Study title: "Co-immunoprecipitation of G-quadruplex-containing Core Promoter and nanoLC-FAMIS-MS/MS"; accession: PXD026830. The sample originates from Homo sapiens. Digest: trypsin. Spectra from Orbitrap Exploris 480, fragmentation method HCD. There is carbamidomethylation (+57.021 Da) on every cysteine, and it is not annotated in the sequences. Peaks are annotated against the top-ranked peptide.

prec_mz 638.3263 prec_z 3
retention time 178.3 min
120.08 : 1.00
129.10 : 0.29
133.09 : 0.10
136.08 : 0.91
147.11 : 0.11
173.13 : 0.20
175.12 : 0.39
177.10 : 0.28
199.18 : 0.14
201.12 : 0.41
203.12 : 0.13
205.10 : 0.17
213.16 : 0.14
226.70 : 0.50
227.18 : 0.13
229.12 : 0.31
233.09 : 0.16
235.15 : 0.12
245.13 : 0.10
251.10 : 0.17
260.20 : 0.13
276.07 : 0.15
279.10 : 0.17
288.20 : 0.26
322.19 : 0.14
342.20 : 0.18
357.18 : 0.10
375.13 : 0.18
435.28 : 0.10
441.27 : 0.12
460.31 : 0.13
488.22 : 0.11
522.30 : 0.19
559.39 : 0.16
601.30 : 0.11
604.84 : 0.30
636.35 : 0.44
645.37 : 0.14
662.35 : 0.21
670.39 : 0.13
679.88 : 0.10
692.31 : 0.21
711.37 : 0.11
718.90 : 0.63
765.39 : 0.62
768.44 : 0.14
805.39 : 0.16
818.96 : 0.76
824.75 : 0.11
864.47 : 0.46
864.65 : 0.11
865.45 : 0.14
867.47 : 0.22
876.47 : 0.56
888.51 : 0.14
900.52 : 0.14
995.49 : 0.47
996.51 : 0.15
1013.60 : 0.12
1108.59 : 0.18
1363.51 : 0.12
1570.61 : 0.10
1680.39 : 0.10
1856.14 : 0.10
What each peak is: 175.12 = y1 +R; 322.19 = y2 +F; 435.28 = y3 +I; 522.30 = y4 +S; 636.35 = y5 +N; 765.39 = y6 +E; 864.47 = y7 +V; 995.49 = y8 +M; 1108.59 = y9 +I; 205.10 = b2 +GF; 692.31 = b6; 805.39 = b7 +I; 177.10 = a2; 441.27 = int(DVII); 488.22 = int(LCDV); 120.08 = imm(F)
Peptide: GFLCDVIIMVENSIFR
Probability correct: 0.99
PTMs: only the fixed ones; Theoretical neutral mass: 1911.9587 Da; Mass error: -0.8 ppm; Bonds covered: 11 of 15; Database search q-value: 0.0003; Protein match: Hypermethylated in cancer 2 protein (HIC2, Q96JB3); Organism: Homo sapiens; Precursor neutral mass: 1911.957 Da; Residues the ladder does not order: G1-F2, L3-V6